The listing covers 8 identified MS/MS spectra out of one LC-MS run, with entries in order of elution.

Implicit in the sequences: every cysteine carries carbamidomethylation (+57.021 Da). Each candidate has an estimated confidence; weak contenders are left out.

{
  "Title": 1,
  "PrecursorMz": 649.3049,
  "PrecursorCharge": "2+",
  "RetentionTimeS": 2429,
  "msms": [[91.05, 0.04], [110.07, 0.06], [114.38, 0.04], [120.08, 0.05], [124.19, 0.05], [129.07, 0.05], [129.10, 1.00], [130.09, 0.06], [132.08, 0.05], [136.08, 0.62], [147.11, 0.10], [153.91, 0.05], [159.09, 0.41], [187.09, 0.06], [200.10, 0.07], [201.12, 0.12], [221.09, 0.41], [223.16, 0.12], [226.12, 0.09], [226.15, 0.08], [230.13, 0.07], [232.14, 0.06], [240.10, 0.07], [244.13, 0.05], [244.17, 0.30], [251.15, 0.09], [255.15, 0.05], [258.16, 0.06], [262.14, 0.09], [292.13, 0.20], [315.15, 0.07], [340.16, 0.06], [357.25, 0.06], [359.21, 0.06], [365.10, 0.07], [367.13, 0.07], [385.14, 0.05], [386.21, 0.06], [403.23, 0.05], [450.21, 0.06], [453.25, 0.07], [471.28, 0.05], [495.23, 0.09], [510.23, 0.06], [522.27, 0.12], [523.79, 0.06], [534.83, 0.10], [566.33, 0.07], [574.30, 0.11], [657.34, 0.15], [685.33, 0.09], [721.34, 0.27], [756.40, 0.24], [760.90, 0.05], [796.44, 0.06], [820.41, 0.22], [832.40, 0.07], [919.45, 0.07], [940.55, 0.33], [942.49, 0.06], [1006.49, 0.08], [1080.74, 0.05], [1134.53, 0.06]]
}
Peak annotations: 147.11 y1+ +K, 244.17 y2+ +P, 357.25 y3+ +L, 574.30 y5+ +GC, 721.34 y6+ +M[+15.9949], 820.41 y7+ +V, 1006.49 y8+ +W, 221.09 b2+ +YG, 292.13 b3+ +A, 129.10 y1-H2O+, 130.09 y1-NH3+, 226.15 y2-H2O+, 657.34 y6-CH4SO+, 942.49 y8-CH4SO+, 495.23 y8-NH3++, 315.15 GAW internal, 365.10 M[+15.9949]GC internal, 136.08 Imm-Y, 159.09 Imm-W
ID: YGAWVM[+15.9949]GCLPK
Confidence in the match: confident, 99%
Molecular formula: C59H88N14O15S2; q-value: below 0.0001; Protein: NADH:ubiquinone oxidoreductase 30kDa subunit domain-containing protein (FUG_LOCUS306178, A0A2H3H451); Position in protein: 82-92

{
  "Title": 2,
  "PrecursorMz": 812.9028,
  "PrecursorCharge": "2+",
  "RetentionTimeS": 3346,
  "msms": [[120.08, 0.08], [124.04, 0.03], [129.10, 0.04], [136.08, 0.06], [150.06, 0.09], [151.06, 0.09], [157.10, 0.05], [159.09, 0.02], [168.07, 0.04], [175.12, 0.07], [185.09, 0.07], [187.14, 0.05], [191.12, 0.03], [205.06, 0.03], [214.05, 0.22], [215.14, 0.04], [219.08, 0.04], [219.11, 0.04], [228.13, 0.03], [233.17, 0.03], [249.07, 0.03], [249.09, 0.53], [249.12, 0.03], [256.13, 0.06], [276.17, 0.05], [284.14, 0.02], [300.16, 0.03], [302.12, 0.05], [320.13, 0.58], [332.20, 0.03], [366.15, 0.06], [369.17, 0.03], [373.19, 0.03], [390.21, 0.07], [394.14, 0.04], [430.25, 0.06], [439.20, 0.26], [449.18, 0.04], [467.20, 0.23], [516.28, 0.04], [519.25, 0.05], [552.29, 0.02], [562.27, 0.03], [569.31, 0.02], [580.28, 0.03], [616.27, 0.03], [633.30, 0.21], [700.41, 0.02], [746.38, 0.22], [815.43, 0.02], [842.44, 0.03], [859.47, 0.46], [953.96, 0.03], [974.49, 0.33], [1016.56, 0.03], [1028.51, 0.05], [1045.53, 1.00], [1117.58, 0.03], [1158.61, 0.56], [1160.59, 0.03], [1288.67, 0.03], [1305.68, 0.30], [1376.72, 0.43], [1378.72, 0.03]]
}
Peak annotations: 175.12 y1+ +R, 276.17 y2+ +T, 390.21 y3+ +N, 519.25 y4+ +E, 633.30 y5+ +N, 746.38 y6+ +L, 859.47 y7+ +L, 974.49 y8+ +D, 1045.53 y9+ +A, 1158.61 y10+ +I, 1305.68 y11+ +F, 1376.72 y12+ +A, 249.09 b2+ +TM[+15.9949], 320.13 b3+ +A, 467.20 b4+ +F, 580.28 b5+ +I, 373.19 y3-NH3+, 616.27 y5-NH3+, 842.44 y7-NH3+, 1028.51 y9-NH3+, 1288.67 y11-NH3+, 185.09 b2-CH4SO+, 256.13 b3-CH4SO+, 302.12 b3-H2O+, 449.18 b4-H2O+, 516.28 b5-CH4SO+, 562.27 b5-H2O+, 815.43 b8-CH4SO+, 439.20 a4+, 552.29 a5+, 191.12 AF-CO internal, 219.08 M[+15.9949]A internal, 219.11 AF internal, 228.13 LN internal, 300.16 IAD internal, 332.20 AFI internal, 366.15 M[+15.9949]AF internal, 120.08 Imm-F
ID: TM[+15.9949]AFIADLLNENTR
Confidence in the match: confident, 99%
Molecular formula: C69H113N19O24S; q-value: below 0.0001; Protein: Uncharacterized protein (FUG_LOCUS306131, A0A2H3GWD6); Position in protein: 84-97

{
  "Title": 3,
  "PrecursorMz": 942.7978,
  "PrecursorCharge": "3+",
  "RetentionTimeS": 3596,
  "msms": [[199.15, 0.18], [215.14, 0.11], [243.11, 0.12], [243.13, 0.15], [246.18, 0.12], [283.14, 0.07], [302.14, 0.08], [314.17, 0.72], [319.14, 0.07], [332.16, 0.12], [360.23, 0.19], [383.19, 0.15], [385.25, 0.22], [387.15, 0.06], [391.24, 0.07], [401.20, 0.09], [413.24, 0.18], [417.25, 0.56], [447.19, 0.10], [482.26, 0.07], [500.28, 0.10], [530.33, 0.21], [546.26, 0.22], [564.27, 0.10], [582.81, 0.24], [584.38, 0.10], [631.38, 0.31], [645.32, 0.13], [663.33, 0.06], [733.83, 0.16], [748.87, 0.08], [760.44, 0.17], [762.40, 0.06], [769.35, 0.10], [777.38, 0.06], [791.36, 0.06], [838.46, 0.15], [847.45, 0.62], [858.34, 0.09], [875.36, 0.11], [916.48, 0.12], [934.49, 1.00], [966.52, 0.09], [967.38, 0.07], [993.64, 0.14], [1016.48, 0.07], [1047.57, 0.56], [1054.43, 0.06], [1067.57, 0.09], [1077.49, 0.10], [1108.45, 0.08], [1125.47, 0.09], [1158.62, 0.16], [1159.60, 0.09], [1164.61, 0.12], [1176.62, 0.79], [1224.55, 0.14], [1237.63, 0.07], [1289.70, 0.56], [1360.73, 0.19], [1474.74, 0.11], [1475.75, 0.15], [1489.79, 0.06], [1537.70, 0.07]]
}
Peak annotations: 246.18 y2+ +VK, 360.23 y3+ +N, 417.25 y4+ +G, 530.33 y5+ +L, 631.38 y6+ +T, 847.45 y8+ +SE, 934.49 y9+ +S, 1047.57 y10+ +L, 1176.62 y11+ +E, 1289.70 y12+ +I, 1360.73 y13+ +A, 199.15 b2+ +VV, 314.17 b3+ +D, 413.24 b4+ +V, 500.28 b5+ +S, 663.33 b6+ +Y, 777.38 b8+ +GG, 1077.49 b11+ +ENG, 1224.55 b12+ +F, 1537.70 b15+ +NQA, 916.48 y9-H2O+, 1158.62 y11-H2O+, 1159.60 y11-NH3+, 482.26 b5-H2O+, 645.32 b6-H2O+, 385.25 a4+, 215.14 TL internal, 243.11 NQ internal, 243.13 IE internal, 302.14 DVS internal, 319.14 NGF internal
ID: VVDVSYGGENGFNQAIELSSETLGNVK
Confidence in the match: confident, 99%
Molecular formula: C122H192N32O45; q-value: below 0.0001; Protein: eRF1/Pelota-like N-terminal domain-containing protein (FUG_LOCUS245063, A0A4E9E874); Position in protein: 254-280

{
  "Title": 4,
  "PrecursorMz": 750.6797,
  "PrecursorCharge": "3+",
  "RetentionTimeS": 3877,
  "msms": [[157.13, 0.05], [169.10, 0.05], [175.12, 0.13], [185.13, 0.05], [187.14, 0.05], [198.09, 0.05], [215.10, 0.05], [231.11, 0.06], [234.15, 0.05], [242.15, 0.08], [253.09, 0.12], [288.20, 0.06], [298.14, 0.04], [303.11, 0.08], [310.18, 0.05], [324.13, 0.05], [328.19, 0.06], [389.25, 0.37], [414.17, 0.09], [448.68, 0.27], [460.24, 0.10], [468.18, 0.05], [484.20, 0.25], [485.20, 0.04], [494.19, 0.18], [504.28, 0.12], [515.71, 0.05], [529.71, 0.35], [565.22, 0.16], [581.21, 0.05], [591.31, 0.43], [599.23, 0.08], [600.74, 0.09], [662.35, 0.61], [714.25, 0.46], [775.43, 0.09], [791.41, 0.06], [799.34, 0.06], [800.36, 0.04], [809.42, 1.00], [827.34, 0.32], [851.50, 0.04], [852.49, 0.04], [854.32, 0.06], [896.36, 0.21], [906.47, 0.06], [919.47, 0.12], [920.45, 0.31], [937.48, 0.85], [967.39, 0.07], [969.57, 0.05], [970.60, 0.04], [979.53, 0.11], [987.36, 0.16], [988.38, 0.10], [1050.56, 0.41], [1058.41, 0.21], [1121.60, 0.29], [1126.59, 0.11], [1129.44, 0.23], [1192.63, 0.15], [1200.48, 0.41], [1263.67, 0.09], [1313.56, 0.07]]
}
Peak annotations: 175.12 y1+ +R, 288.20 y2+ +L, 389.25 y3+ +T, 504.28 y4+ +D, 591.31 y5+ +S, 662.35 y6+ +A, 809.42 y7+ +F, 937.48 y8+ +Q, 1050.56 y9+ +L, 1121.60 y10+ +A, 1192.63 y11+ +A, 1263.67 y12+ +A, 253.09 b2+ +DH, 324.13 b3+ +A, 468.18 b5+ +GS, 599.23 b6+ +M, 714.25 b7+ +D, 827.34 b8+ +L, 414.17 b8++, 987.36 b9+ +C, 494.19 b9++, 1058.41 b10+ +A, 529.71 b10++, 1129.44 b11+ +A, 565.22 b11++, 1200.48 b12+ +A, 600.74 b12++, 1313.56 b13+ +L, 791.41 y7-H2O+, 919.47 y8-H2O+, 920.45 y8-NH3+, 460.24 y8-H2O++, 581.21 b6-H2O+, 799.34 a8+, 157.13 AL-CO internal, 185.13 AL internal, 242.15 LQ internal, 303.11 CAA internal
ID: DHAGSMDLCAAALQFASDTLR
Confidence in the match: confident, 99%
Molecular formula: C93H148N28O33S2; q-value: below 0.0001; Protein: rRNA methyltransferase 2, mitochondrial (FUG_LOCUS179157, A0A4U9EKN1); Position in protein: 234-254

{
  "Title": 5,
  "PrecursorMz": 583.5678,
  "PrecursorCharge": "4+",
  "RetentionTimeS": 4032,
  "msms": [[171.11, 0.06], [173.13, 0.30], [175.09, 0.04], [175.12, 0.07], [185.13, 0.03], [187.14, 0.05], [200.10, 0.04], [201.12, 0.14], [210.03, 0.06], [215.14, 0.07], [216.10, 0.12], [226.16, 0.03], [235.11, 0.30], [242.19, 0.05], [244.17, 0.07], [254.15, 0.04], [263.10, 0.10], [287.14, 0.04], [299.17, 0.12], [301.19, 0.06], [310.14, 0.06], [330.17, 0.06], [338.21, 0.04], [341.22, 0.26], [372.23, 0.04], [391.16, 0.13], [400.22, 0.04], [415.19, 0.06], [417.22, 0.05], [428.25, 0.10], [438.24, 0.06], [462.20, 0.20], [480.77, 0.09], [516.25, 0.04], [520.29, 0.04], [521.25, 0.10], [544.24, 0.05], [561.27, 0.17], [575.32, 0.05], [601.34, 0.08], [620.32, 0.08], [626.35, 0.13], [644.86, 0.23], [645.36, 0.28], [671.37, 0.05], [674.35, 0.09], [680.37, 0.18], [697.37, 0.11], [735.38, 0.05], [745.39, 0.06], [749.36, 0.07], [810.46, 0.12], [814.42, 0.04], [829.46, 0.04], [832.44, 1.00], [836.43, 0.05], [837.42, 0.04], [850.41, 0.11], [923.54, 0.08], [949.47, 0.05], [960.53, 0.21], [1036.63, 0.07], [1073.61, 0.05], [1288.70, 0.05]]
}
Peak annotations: 175.12 y1+ +R, 520.29 y4+ +MIT, 735.38 y6+ +SQ, 832.44 y7+ +P, 960.53 y8+ +K, 480.77 y8++, 1073.61 y9+ +I, 601.34 y11++ +GA, 1288.70 y12+ +S, 644.86 y12++, 680.37 y13++ +A, 829.46 y16++ +ANL, 263.10 b2+ +DF, 391.16 b3+ +Q, 462.20 b4+ +A, 561.27 b5+ +V, 674.35 b6+ +I, 745.39 b7+ +A, 372.23 y3-NH3+, 814.42 y7-H2O+, 671.37 y13-H2O++, 544.24 b5-NH3+, 235.11 a2+, 171.11 AV internal, 185.13 IA internal, 187.14 IT-CO internal, 200.10 QA internal, 215.14 IT internal, 216.10 SQ internal, 226.16 KP internal, 242.19 IK internal, 287.14 ASGA internal, 299.17 QAV internal, 645.36 y12++ iso1
ID: DFQAVIANLASGAIKPSQMITR
Confidence in the match: confident, 99%
Molecular formula: C102H171N29O31S; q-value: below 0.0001
Probably co-isolated: TVPTESFFNFFSPPK (3+, m/z 582.29): 201.12 b2+, 244.17 y2+, 341.22 y3+, 428.25 y4+, 575.32 y5+, 836.43 y7+

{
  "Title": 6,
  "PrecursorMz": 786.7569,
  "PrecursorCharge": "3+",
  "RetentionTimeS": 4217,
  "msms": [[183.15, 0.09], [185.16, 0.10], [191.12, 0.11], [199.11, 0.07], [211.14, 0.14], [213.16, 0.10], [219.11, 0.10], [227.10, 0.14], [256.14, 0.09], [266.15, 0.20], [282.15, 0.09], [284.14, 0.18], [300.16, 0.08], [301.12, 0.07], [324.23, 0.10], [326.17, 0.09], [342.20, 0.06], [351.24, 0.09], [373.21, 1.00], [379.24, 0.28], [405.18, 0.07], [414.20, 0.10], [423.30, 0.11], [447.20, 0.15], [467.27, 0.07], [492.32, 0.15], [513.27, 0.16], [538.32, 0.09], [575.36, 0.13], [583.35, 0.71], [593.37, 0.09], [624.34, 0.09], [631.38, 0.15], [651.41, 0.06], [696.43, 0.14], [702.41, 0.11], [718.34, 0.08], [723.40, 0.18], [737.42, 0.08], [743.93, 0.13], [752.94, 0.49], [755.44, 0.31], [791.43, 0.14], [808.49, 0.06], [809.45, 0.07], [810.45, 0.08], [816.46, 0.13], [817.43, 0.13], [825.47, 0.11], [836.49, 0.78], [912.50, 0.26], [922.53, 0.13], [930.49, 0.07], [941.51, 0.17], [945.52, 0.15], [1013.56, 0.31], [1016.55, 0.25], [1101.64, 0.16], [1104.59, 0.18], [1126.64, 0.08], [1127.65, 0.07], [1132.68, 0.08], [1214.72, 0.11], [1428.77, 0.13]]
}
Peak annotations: 631.38 y6+, 702.41 y7+ +A, 816.46 y8+ +N, 1016.55 y10+ +AE, 1428.77 y14+, 219.11 b2+ +AF, 405.18 b4+ +AD, 718.34 b7+ +ALE, 930.49 b9+ +VI, 191.12 a2+
ID: AFADALEVIPTTLAENAGLNSIK
Confidence in the match: probable, 90%
Molecular formula: C105H172N26O35; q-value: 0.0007; Protein: T-complex protein 1 subunit delta (FUG_LOCUS145491, A0A2H3G4N4); Position in protein: 450-472

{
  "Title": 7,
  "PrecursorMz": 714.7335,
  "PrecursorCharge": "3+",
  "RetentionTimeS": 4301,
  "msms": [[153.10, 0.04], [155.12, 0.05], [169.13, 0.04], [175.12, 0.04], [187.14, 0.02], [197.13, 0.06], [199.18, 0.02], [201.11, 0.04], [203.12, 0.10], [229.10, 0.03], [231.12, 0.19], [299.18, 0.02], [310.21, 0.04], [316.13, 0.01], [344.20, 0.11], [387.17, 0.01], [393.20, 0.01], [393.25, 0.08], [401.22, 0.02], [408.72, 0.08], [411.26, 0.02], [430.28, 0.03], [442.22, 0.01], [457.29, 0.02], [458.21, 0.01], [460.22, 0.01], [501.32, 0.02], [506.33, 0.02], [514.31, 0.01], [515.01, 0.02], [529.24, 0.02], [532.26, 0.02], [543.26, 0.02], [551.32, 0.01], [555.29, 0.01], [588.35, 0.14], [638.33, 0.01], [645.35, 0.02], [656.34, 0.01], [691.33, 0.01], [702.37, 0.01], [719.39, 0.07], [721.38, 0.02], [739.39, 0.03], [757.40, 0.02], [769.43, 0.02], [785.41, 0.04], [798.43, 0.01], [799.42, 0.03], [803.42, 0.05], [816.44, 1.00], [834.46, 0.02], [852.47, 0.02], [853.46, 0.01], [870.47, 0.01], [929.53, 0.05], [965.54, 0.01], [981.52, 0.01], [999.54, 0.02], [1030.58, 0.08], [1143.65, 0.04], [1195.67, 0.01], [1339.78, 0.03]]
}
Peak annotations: 175.12 y1+ +R, 430.28 y4+ +AAL, 501.32 y5+ +A, 588.35 y6+ +S, 719.39 y7+ +M, 816.44 y8+ +P, 408.72 y8++, 929.53 y9+ +I, 1030.58 y10+ +T, 1143.65 y11+ +L, 1339.78 y13+ +PV, 231.12 b2+ +VM, 344.20 b3+ +I, 457.29 b4+ +I, 514.31 b5+ +G, 645.35 b6+ +M, 702.37 b7+ +G, 803.42 b8+ +T, 999.54 b10+ +PV, 798.43 y8-H2O+, 799.42 y8-NH3+, 834.46 y17-H2O++, 785.41 b8-H2O+, 981.52 b10-H2O+, 1195.67 b12-H2O+, 203.12 a2+, 169.13 PV-CO internal, 197.13 PV internal, 201.11 PM-CO internal, 229.10 PM internal, 310.21 PVL internal, 316.13 PMS internal, 387.17 MGTP internal, 411.26 TPVL internal, 458.21 PMSAA internal, 529.24 PMSAAA internal
ID: VMIIGMGTPVLTIPMSAAALR
Confidence in the match: confident, 99%
Molecular formula: C95H168N24O25S3; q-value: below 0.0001; Protein: Enoyl reductase (ER) domain-containing protein (FUG_LOCUS251638, A0A2H3HC02); Position in protein: 287-307

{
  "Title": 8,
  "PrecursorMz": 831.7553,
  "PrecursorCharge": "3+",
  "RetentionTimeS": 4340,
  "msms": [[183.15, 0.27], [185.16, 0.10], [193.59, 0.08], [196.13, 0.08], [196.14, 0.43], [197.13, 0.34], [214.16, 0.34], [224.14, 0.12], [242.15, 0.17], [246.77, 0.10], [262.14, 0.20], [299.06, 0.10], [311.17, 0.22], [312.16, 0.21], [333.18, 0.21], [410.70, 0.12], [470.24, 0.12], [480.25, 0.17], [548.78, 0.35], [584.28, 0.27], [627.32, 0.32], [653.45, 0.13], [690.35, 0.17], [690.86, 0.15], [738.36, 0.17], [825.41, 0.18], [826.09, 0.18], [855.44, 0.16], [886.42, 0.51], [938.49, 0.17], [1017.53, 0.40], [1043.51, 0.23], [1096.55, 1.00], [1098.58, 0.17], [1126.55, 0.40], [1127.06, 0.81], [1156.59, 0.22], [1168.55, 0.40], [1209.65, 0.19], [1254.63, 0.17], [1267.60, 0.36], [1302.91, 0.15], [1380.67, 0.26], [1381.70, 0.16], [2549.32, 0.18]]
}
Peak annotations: 262.14 y2+ +DK, 333.18 y3+ +A, 480.25 y4+ +F, 627.32 y5+ +F, 886.42 y7+ +MQ, 1096.55 y9+ +PL, 548.78 y9++, 1209.65 y10+ +L, 1017.53 y17++, 1126.55 y19++ +SM, 242.15 b2+ +QL, 738.36 y6-NH3+, 224.14 b2-H2O+, 311.17 b3-H2O+, 312.16 b3-NH3+, 1168.55 b10-NH3+, 584.28 b10-H2O++, 1267.60 b11-NH3+, 1380.67 b12-NH3+, 690.35 b12-H2O++, 214.16 a2+, 826.09 p-NH3+++, 470.24 PLMQ internal
ID: QLSMPIDRDEVLPLMQFFADK
Confidence in the match: probable, 90%
Molecular formula: C112H177N27O33S2; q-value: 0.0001; Protein: LCCL domain-containing protein (FUG_LOCUS421389, A0A4E9E3X9); Position in protein: 916-936

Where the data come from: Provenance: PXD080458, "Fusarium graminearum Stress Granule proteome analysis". The sample is from Fusarium graminearum. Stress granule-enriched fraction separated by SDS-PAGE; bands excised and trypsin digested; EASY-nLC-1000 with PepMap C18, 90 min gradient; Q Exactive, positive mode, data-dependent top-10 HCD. Experimental condition: extract: stress granule-enriched fraction. Proteins were digested with trypsin. The experiment used Q Exactive as its mass spectrometer.